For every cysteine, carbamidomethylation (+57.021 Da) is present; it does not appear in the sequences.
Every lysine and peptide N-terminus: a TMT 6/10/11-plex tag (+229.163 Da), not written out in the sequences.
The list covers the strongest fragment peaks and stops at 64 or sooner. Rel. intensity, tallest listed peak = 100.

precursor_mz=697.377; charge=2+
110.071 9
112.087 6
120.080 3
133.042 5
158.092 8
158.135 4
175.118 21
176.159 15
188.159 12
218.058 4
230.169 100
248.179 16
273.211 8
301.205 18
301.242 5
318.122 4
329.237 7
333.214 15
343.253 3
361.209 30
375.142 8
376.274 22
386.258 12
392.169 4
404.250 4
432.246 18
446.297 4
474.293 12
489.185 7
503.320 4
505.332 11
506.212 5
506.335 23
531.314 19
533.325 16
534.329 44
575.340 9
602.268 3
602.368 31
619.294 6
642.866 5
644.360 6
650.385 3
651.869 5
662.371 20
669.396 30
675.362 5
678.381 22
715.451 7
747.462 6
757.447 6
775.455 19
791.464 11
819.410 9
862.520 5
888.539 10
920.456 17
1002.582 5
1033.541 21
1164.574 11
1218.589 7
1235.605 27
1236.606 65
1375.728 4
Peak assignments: imm. R-NH3 (112.087), imm. C(cam) (133.042), y(1)-NH3 (158.092), y(1) (175.118), intact tag (230.169), y(2)-NH3 (318.122), a(1) (333.214), b(1) (361.209), y(3)-NH3 (375.142), y(3) (392.169), a(2) (446.297), b(2) (474.293), y(4)-NH3 (489.185), y(4) (506.212), b(3) (575.340), y(5)-NH3 (602.268), y(5) (619.294), b(4)-H2O (644.360), b(4) (662.371), a(5) (747.462), b(5)-H2O (757.447), b(5) (775.455), y(7) (819.410), b(6) (888.539), y(8) (920.456), b(7) (1002.582), y(9) (1033.541)
Peptide candidates:
  MLTSILNGCR - firm
Formula: C55[13C]4H105N16[15N]O17S2
Monoisotopic mass: 1392.7420 Da
Bonds covered: 8 of 9
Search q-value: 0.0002
From protein: Uncharacterized protein (NEMVEDRAFT_v1g218266, A7SVU4)
Observed mass: 1392.739 Da
Order not fixed by the main ion series: G8-C9

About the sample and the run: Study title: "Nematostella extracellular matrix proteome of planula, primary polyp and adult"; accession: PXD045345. Derived from Nematostella vectensis. Sample conditions: material: decellularized mesoglea (extracellular matrix). Proteins were subjected to digestion with trypsin. The instrument in this experiment was Q Exactive.